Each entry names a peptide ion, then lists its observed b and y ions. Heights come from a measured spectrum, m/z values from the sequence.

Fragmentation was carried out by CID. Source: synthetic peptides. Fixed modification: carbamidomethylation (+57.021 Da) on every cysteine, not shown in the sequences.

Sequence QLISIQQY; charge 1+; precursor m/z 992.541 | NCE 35
[310.140, 11] = y2
[355.234, 10] = b3
[438.198, 45] = y3
[442.266, 17] = b4
[551.282, 11] = y4
[555.350, 19] = b5
[638.314, 50] = y5
[683.409, 42] = b6
[751.398, 34] = y6
[811.467, 100] = b7
[864.483, 4] = y7

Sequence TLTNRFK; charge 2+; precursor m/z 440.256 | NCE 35
[147.113, 2] = y1
[215.139, 16] = b2
[294.181, 3] = y2
[316.187, 3] = b3
[333.190, 33] = y5++
[367.203, 3] = b6++
[389.732, 15] = y6++
[430.230, 2] = b4
[450.282, 2] = y3
[564.325, 14] = y4
[586.331, 5] = b5
[665.373, 100] = y5
[733.399, 9] = b6
[778.457, 1] = y6

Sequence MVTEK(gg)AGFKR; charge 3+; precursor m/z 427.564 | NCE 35
[231.116, 7] = b2
[410.743, 3] = y6++
[416.205, 6] = b7++
[475.264, 2] = y7++
[525.788, 100] = y8++
[575.322, 19] = y9++

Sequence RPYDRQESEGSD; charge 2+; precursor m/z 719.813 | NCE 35
[254.161, 10] = b2
[408.709, 7] = b6++
[417.224, 9] = b3
[473.230, 38] = b7++
[494.173, 2] = y5
[516.747, 9] = b8++
[532.251, 78] = b4
[581.268, 52] = b9++
[609.779, 10] = b10++
[623.216, 1] = y6
[641.763, 12] = y11++
[653.295, 66] = b11++
[688.353, 12] = b5
[907.375, 100] = y8
[1022.402, 15] = y9
[1185.465, 13] = y10
[1282.518, 18] = y11

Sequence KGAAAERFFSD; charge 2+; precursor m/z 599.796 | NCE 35
[186.124, 2] = b2
[221.077, 5] = y2
[257.161, 3] = b3
[328.198, 8] = b4
[342.693, 2] = b7++
[368.145, 3] = y3
[399.235, 6] = b5
[416.227, 5] = b8++
[489.761, 35] = b9++
[515.214, 4] = y4
[528.278, 6] = b6
[533.277, 44] = b10++
[671.315, 16] = y5
[684.379, 8] = b7
[800.357, 22] = y6
[831.447, 6] = b8
[871.394, 37] = y7
[942.432, 23] = y8
[978.516, 7] = b9
[1013.469, 22] = y9
[1070.490, 100] = y10

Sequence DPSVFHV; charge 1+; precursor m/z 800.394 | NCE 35
[255.145, 4] = y2
[402.214, 9] = y3
[501.282, 3] = y4
[546.256, 4] = b5
[588.314, 6] = y5
[683.315, 29] = b6
[685.367, 100] = y6

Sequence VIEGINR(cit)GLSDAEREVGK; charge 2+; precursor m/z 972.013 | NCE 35
[303.203, 2] = y3
[399.224, 6] = b4
[495.746, 1] = y9++
[512.308, 7] = b5
[588.346, 9] = y5
[626.351, 5] = b6
[716.363, 3] = y13++
[717.389, 2] = y6
[756.394, 1] = b14++
[772.905, 1] = y14++
[783.436, 2] = b7
[788.426, 33] = y7
[801.416, 16] = y15++
[820.916, 3] = b15++
[840.457, 2] = b8
[865.937, 5] = y16++
[870.450, 3] = b16++
[898.961, 3] = b17++
[903.453, 7] = y8
[922.479, 2] = y17++
[953.541, 6] = b9
[990.485, 10] = y9
[1040.573, 1] = b10
[1103.569, 6] = y10
[1155.600, 7] = b11
[1160.591, 100] = y11
[1317.676, 3] = y12
[1355.680, 2] = b13
[1431.719, 4] = y13
[1511.781, 2] = b14
[1640.824, 4] = b15
[1739.892, 6] = b16

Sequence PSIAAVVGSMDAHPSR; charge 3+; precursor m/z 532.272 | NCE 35
[175.119, 3] = y1
[185.092, 11] = b2
[248.635, 1] = y4++
[262.151, 2] = y2
[284.154, 8] = y5++
[298.176, 11] = b3
[341.667, 11] = y6++
[359.204, 46] = y3
[369.213, 14] = b4
[407.187, 7] = y7++
[440.250, 14] = b5
[450.703, 17] = y8++
[479.214, 57] = y9++
[496.263, 17] = y4
[539.319, 8] = b6
[567.300, 12] = y5
[578.282, 53] = y11++
[613.801, 72] = y12++
[618.806, 7] = b13++
[638.387, 9] = b7
[649.320, 100] = y13++
[682.327, 15] = y6
[695.409, 3] = b8
[705.862, 87] = y14++
[710.848, 3] = b15++
[749.378, 53] = y15++
[782.441, 2] = b9
[813.367, 5] = y7
[900.399, 4] = y8
[957.421, 13] = y9
[1028.508, 4] = b11
[1056.489, 5] = y10
[1099.545, 2] = b12

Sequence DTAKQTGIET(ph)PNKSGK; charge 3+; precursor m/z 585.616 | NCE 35
[204.134, 8] = y2
[217.082, 20] = b2
[272.640, 8] = b5++
[288.119, 4] = b3
[291.166, 16] = y3
[315.682, 52] = y6++
[323.164, 4] = b6++
[351.674, 12] = b7++
[406.189, 20] = y7++
[416.214, 12] = b4
[419.261, 8] = y4
[470.710, 36] = y8++
[472.738, 36] = b9++
[527.252, 32] = y9++
[533.304, 40] = y5
[544.273, 56] = b5
[555.763, 56] = y10++
[563.245, 84] = b10++
[606.287, 12] = y11++
[611.771, 8] = b11++
[630.357, 60] = y6
[645.320, 12] = b6
[668.793, 12] = b12++
[670.316, 8] = y12++
[702.342, 36] = b7
[732.840, 12] = b13++
[734.364, 16] = y13++
[769.882, 100] = y14++
[776.356, 12] = b14++
[804.867, 28] = b15++
[811.371, 16] = y7
[815.426, 32] = b8
[820.406, 8] = y15++
[940.414, 12] = y8
[944.468, 28] = b9

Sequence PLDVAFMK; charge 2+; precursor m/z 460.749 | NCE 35
[147.113, 2] = y1
[211.144, 16] = b2
[278.153, 4] = y2
[326.171, 12] = b3
[425.239, 8] = b4
[496.277, 12] = b5
[595.327, 12] = y5
[643.345, 5] = b6
[710.354, 100] = y6
[774.385, 2] = b7
[823.438, 24] = y7